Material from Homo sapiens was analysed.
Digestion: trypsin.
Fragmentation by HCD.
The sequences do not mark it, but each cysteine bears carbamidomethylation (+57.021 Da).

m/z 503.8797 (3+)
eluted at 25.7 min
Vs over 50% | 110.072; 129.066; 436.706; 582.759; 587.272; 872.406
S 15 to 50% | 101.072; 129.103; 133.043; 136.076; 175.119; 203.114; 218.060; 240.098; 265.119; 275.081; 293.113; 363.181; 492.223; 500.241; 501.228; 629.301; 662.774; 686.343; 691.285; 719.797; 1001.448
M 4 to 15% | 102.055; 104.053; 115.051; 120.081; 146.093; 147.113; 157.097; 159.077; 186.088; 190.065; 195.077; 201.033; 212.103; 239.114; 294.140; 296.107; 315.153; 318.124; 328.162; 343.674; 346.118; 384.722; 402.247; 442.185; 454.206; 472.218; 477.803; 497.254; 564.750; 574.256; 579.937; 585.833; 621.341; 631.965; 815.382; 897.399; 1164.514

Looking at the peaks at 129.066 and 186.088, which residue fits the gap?
The difference is 57.022, which corresponds to glycine (G), residue mass 57.021.

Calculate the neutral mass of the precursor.
Neutral mass = 3 × (m/z − 1.00728) = 1508.617 Da.

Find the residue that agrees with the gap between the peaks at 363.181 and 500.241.
The gap comes to 137.060. The residue that fits is histidine (H), residue mass 137.059.

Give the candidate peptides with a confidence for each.
AGGCYEGEVSHGMR 99%

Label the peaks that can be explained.
| m/z | ion |
|---|---|
| 101.07 | a2 |
| 102.06 | immonium E |
| 104.05 | immonium M |
| 110.07 | immonium H |
| 115.05 | internal-GG |
| 129.07 | b2 |
| 133.04 | immonium C(cam) |
| 136.08 | immonium Y |
| 175.12 | y1 |
| 186.09 | b3 |
| 190.07 | internal-GC-CO |
| 218.06 | internal-GC |
| 265.12 | internal-YE-CO |
| 275.08 | internal-GGC |
| 293.11 | internal-YE |
| 294.14 | y5(2+) |
| 318.12 | a4 |
| 343.67 | y6(2+) |
| 346.12 | b4 |
| 363.18 | y3 |
| 436.71 | y8(2+) |
| 442.19 | y11(3+) |
| 492.22 | y9-H2O(2+) |
| 500.24 | y4 |
| 501.23 | y9(2+) |
| 582.76 | y10(2+) |
| 587.27 | y5 |
| 662.77 | y11(2+) |
| 686.34 | y6 |
| 691.29 | y12(2+) |
| 719.80 | y13(2+) |
| 815.38 | y7 |
| 872.41 | y8 |
| 1001.45 | y9 |
| 1164.51 | y10 |